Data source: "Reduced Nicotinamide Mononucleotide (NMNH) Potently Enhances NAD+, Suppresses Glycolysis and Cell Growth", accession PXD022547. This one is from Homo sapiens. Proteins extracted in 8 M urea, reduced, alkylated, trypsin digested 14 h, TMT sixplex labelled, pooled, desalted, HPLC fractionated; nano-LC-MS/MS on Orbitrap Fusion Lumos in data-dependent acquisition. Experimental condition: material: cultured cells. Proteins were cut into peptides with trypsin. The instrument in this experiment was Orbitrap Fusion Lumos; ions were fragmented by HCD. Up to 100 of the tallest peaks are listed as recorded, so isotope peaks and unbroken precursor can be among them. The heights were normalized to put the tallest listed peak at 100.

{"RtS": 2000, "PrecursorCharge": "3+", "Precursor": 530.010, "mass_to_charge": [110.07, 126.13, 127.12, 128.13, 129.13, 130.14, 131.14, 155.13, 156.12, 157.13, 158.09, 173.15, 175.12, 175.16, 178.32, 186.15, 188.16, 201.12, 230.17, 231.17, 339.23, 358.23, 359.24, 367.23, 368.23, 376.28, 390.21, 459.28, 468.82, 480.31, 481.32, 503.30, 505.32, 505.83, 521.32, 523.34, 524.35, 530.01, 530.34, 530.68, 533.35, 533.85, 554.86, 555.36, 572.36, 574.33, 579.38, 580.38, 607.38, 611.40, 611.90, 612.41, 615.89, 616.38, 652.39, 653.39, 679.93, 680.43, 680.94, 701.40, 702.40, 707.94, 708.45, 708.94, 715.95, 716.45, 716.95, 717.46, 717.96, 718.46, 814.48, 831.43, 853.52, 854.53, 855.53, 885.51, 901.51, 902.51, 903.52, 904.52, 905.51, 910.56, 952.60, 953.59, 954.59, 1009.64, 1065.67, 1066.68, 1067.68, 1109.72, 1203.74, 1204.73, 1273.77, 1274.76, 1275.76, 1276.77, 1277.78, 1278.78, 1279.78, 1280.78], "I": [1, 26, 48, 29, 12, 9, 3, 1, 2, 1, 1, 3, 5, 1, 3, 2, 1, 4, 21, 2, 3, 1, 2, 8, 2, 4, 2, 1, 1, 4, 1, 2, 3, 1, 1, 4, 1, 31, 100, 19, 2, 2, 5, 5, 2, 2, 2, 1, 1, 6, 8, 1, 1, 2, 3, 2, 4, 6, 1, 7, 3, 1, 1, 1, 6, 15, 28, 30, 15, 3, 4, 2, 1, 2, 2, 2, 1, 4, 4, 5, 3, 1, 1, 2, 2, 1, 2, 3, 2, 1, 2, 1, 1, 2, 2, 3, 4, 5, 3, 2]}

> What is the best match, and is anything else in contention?
1) (+229.16)-HIVK(+229.16)EFK(+229.16)	very high, 99%

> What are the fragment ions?
376.28	y1
523.34	y2
652.39	y3
1009.64	y4
505.32	y4²⁺
554.86	y5²⁺
611.40	y6²⁺
367.23	b1
480.31	b2
579.38	b3
468.82	b4²⁺
533.35	b5²⁺
339.23	a1
530.01	parent³⁺
110.07	immonium H
230.17	whole tag
126.13	reporter ion
127.12	reporter ion
128.13	reporter ion
129.13	reporter ion
130.14	reporter ion
131.14	reporter ion
231.17	whole tag isotope
368.23	b1 isotope
481.32	b2 isotope
505.83	y4²⁺ isotope
524.35	y2 isotope
533.85	b5²⁺ isotope
555.36	y5²⁺ isotope
580.38	b3 isotope
611.90	y6²⁺ isotope
612.41	y6²⁺ 2nd isotope
653.39	y3 isotope
Probably mixed in: (+229.16)-QTLELAR, charge 2, m/z 530.32; its peaks: y1 175.12, y3 359.24, b2 459.28, b3 572.36, b4 701.40, b5 814.48